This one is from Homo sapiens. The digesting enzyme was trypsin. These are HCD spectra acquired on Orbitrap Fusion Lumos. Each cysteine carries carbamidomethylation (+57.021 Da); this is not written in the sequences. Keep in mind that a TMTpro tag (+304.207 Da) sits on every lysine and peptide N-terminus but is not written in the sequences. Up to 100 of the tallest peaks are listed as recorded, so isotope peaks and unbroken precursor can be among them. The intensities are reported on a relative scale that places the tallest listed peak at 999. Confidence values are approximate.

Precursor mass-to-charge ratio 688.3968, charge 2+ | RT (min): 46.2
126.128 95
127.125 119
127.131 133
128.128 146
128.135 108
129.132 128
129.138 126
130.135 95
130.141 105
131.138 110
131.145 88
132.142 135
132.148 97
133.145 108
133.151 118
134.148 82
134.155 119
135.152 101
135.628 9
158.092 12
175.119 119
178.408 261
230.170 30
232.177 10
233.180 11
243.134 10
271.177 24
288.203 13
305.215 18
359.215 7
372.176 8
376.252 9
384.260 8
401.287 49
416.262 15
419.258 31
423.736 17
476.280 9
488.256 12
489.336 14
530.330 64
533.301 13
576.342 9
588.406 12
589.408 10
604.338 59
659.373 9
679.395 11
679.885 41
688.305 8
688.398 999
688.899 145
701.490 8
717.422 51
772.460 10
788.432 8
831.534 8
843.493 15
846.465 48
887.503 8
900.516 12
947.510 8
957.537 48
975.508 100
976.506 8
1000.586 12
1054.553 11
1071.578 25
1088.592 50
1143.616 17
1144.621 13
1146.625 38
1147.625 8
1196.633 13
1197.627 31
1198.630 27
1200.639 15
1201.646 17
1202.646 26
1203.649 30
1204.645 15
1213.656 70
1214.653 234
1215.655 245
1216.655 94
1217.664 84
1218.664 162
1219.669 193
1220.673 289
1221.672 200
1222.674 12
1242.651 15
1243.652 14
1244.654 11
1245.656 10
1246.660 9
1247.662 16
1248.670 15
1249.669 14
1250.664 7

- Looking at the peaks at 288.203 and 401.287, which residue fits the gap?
  The residue mass of leucine or isoleucine (L/I) is 113.084, which matches the gap of 113.084.

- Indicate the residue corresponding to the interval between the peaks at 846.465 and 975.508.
  Difference 129.043, in line with glutamate (E) (residue mass 129.043).

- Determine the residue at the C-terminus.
  Arginine, R.

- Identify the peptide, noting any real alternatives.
  NGGALEELIR (99%)

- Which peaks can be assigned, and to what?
  p^2: 688.40
tag reporter: 128.13
p^2 M+1: 688.90
tag reporter: 132.14
tag reporter: 127.13
tag reporter: 129.13
tag reporter: 129.14
y1: 175.12
tag reporter: 134.16
tag reporter: 127.13
tag reporter: 133.15
tag reporter: 131.14
tag reporter: 133.15
tag reporter: 128.14
tag reporter: 130.14
tag reporter: 135.15
b7: 975.51
tag reporter: 132.15
tag reporter: 126.13
tag reporter: 130.14
tag reporter: 131.15
tag reporter: 134.15
y4: 530.33
b4: 604.34
b5: 717.42
b8: 1088.59
y3: 401.29
b6: 846.47
y9: 957.54
p-NH3^2: 679.89
b1: 419.26
y2-NH3: 271.18
cleaved tag: 305.22
y7: 843.49
y2: 288.20
b3: 533.30
y8: 900.52
y1-NH3: 158.09
p-H2O^2: 679.40
y6: 772.46
b2: 476.28
y5: 659.37
a4: 576.34
internal-LEE: 372.18
b7 M+1: 976.51
y3-NH3: 384.26
a7: 947.51

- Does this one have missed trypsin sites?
  Zero missed sites.